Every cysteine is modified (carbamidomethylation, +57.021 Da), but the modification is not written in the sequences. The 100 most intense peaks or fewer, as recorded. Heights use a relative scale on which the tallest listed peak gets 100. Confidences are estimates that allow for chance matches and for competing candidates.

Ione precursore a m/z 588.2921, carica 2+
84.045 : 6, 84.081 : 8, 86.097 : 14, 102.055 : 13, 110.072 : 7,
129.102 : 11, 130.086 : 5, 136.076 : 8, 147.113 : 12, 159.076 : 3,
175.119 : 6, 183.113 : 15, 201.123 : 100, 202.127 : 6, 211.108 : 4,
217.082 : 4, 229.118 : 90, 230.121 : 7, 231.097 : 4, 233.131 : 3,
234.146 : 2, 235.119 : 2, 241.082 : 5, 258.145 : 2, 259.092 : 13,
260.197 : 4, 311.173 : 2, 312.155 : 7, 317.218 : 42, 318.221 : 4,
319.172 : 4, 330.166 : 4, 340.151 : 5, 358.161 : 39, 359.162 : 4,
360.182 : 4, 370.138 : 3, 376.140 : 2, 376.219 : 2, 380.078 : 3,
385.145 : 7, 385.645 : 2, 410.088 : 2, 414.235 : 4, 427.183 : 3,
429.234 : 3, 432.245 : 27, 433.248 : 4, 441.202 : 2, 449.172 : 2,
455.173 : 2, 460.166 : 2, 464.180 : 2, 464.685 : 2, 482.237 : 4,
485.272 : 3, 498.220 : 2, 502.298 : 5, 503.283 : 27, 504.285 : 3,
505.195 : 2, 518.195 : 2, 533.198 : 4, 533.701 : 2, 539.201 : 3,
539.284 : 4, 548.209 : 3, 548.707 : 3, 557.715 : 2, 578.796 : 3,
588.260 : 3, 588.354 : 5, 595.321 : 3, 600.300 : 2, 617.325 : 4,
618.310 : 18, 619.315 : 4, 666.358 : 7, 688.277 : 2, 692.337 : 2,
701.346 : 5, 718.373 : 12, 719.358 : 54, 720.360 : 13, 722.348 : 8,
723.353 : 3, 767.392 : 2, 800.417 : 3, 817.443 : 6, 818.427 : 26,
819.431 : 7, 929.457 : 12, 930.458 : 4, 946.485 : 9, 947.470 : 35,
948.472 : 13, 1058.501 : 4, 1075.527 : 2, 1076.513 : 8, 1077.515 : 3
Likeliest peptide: VEEVTDAN(deam)GLK, firm, 98%
Modifications: deamidation on N8; Chemical formula: C49H82N12O21; Precursor error: -1.8 ppm; Explained intensity: 77%; Bonds covered: 10 of 10; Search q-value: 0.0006; Protein match: Immunogenic 23 kDa lipoprotein PG3 (PBR_1942, D8DWB4); Taxon: Segatella baroniae; Neutral mass: 1174.570 Da; Order not fixed by the main ion series: none
Ions assigned: immonium E-H2O = 84.045; immonium K-NH3 = 84.081; immonium L/I = 86.097; immonium E = 102.055; y1-H2O = 129.102; y1-NH3 = 130.086; y1 = 147.113; a2 = 201.123; a2 iso1 = 202.127; b2-H2O = 211.108; internal-TD = 217.082; b2 = 229.118; b2 iso1 = 230.121; internal-EE-CO = 231.097; internal-EE-H2O = 241.082; internal-EE = 259.092; y2 = 260.197; y3 = 317.218; y3 iso1 = 318.221; a3 = 330.166; b3-H2O = 340.151; b3 = 358.161; b3 iso1 = 359.162; y7^2 = 360.182; y4-H2O = 414.235; y4 = 432.245; y4 iso1 = 433.248; y5 = 503.283; y5 iso1 = 504.285; y6-H2O = 600.300; y6 = 618.310; y6 iso1 = 619.315; y7-H2O = 701.346; y7 = 719.358; y7 iso1 = 720.360; y8-H2O = 800.417; y8 = 818.427; y8 iso1 = 819.431; y9-H2O = 929.457; y9-H2O iso1 = 930.458; y9 = 947.470; y9 iso1 = 948.472; y10-H2O = 1058.501; y10 = 1076.513; y10 iso1 = 1077.515

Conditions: Source organism: Segatella baroniae B14. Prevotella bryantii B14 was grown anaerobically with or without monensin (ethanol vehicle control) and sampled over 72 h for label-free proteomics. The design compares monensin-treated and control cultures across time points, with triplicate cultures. Sample details: strain: B14; material: cells; medium: M2-B. Enzyme: trypsin. How were the spectra acquired? On Q Exactive HF, using HCD.